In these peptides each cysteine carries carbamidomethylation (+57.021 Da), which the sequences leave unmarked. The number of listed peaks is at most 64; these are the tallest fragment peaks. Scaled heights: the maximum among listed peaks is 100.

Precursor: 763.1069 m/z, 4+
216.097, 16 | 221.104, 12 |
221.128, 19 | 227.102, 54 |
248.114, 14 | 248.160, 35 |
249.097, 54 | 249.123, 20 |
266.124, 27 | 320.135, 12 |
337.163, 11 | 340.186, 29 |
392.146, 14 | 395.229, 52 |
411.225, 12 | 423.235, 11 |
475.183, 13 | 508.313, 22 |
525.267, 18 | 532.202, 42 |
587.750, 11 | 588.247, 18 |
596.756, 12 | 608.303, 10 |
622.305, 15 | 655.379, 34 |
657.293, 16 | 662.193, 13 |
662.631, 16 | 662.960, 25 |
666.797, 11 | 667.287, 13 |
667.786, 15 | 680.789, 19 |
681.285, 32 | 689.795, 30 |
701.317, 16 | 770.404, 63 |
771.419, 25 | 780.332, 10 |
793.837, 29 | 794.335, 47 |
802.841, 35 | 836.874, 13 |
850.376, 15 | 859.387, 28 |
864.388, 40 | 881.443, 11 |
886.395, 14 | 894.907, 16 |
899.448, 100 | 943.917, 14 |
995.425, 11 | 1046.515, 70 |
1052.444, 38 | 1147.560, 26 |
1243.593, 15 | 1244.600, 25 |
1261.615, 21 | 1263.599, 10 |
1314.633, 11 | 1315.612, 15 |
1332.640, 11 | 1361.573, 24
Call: QHASSGKFDSM[Oxidation]WPELANTFEDFLFTK
Estimated confidence: 99%
Mods: oxidation on M11
Theoretical neutral mass: 3048.3964 Da
Precursor error: +0.7 ppm
Bonds covered: 15 of 25
Protein match: Protein MON2 homolog (MON2, Q7Z3U7)
Species: Homo sapiens
Observed mass: 3048.398 Da
Order not shown by the fragments: Q1-H2, S4-M11, P13-E14, T25-K26
Interpreted peaks:
mz,ion
216.097,NT internal
221.128,TF-CO internal
227.102,PE internal
248.114,b2-H2O
248.160,y2
249.097,b2-NH3
249.123,TF internal
266.124,b2
320.135,b3-NH3
337.163,b3
340.186,PEL internal
392.146,FED internal
395.229,y3
411.225,PELA internal
508.313,y4
525.267,PELAN internal
587.750,b11-H2O²⁺
588.247,b11-NH3²⁺
596.756,b11²⁺
622.305,y10-H2O²⁺
655.379,y5
680.789,b12-H2O²⁺
681.285,b12-NH3²⁺
689.795,b12²⁺
770.404,y6
771.419,y6 isotope
793.837,b14-H2O²⁺
794.335,b14-NH3²⁺
802.841,b14²⁺
850.376,b15-H2O²⁺
859.387,b15²⁺
881.443,y7-H2O
886.395,b16-NH3²⁺
894.907,b16²⁺
899.448,y7
1046.515,y8
1147.560,y9
1243.593,y10-H2O
1261.615,y10
1314.633,y11-H2O
1315.612,y11-NH3
1332.640,y11
1361.573,b12-NH3

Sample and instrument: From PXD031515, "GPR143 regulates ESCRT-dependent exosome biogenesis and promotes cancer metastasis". Sample from Homo sapiens. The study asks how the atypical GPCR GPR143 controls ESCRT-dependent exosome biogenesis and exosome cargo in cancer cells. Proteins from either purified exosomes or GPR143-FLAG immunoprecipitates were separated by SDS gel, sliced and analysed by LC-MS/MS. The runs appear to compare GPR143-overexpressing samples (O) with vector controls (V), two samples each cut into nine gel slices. Data were collected on Q Exactive.